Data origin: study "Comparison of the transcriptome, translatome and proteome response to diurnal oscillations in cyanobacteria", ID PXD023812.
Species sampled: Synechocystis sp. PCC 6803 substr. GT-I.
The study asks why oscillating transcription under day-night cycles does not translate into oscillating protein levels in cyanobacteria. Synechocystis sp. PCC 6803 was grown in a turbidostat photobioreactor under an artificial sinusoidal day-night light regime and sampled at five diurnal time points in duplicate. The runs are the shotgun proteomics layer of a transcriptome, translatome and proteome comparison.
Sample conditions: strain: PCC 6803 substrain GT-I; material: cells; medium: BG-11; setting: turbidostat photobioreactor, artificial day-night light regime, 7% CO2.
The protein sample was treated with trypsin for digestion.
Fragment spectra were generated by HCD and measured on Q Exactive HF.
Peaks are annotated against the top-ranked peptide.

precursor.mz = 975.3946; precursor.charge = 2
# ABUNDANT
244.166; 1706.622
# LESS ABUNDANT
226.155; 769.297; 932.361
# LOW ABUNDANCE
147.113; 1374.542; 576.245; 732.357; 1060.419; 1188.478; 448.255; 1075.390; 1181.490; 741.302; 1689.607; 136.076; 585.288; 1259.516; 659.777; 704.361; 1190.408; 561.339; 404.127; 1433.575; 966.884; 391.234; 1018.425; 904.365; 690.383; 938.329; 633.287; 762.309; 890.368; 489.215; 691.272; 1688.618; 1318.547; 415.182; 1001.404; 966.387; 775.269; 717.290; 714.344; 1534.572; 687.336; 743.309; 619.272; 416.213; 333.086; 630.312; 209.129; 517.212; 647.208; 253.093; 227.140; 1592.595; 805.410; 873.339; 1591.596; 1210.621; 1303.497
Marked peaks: [(147.113, "y1 +K"), (244.166, "y2 +P"), (416.213, "y4 +GD"), (576.245, "y5 +C[Carbamidomethyl]"), (691.272, "y6 +D"), (762.309, "y7 +A"), (890.368, "y8 +Q"), (1018.425, "y9 +Q"), (1181.490, "y10 +Y"), (1318.547, "y11 +H"), (659.777, "y11^2+"), (1433.575, "y12 +D"), (717.290, "y12^2+"), (404.127, "b3 +C[Pyro-carbamidomethyl]PY"), (517.212, "b4 +I"), (769.297, "b6 +DH"), (932.361, "b7 +Y"), (1060.419, "b8 +Q"), (1188.478, "b9 +Q"), (1259.516, "b10 +A"), (1374.542, "b11 +D"), (1534.572, "b12 +C[Carbamidomethyl]"), (1591.596, "b13 +G"), (1706.622, "b14 +D"), (226.155, "y2-H2O"), (227.140, "y2-NH3"), (873.339, "y8-NH3"), (1001.404, "y9-NH3"), (1688.618, "b14-H2O"), (1689.607, "b14-NH3"), (489.215, "a4"), (741.302, "a6"), (904.365, "a7"), (966.387, "parent-H2O^2+"), (966.884, "parent-NH3^2+"), (253.093, "internal DH"), (333.086, "internal DC[Carbamidomethyl]G"), (136.076, "immonium Y"), (1592.595, "b13 iso1")]
Assignment: C[Pyro-carbamidomethyl]PYIDHYQQADC[Carbamidomethyl]GDPK
Estimated confidence: 0.70
Competing matches: something unlisted, 0.30